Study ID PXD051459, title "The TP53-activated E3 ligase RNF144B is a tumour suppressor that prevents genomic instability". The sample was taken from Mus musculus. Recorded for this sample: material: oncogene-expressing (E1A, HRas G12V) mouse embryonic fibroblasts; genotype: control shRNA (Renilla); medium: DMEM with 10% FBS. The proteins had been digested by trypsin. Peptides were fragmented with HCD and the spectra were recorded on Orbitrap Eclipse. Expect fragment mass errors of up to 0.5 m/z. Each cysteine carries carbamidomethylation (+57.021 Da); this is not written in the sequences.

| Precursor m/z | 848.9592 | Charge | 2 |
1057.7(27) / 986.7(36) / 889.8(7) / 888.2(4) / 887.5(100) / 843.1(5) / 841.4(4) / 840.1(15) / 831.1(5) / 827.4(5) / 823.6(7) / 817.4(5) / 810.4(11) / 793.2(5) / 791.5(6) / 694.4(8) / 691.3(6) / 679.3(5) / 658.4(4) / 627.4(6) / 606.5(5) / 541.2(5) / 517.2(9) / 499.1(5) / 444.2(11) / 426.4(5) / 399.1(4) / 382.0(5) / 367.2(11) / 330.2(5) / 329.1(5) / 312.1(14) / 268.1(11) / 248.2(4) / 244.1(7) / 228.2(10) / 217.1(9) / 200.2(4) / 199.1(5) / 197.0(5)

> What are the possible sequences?
DTLNPVAVPVSSPTATK [99%]

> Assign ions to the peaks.
ion	m/z
y2	248.2
y5	517.2
y7	691.3
y9	887.5
y10	986.7
y11	1057.7
y13++	627.4
y16++	791.5
b2	217.1
b3	330.2
b4	444.2
b5	541.2
b8	810.4
b2-H2O	199.1
b3-H2O	312.1
b7-NH3	694.4
parent-H2O++	840.1

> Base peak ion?
At m/z 887.5: y9, corresponding to the last 9 residues (PVSSPTATK), charge 1+.

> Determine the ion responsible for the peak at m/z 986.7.
m/z 986.7 = y10; the last 10 residues (VPVSSPTATK), charge 1+.

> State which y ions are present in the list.
y2, y5, y7, y9, y10, y11, y13 and y16.

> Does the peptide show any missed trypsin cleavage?
Missed sites: 0.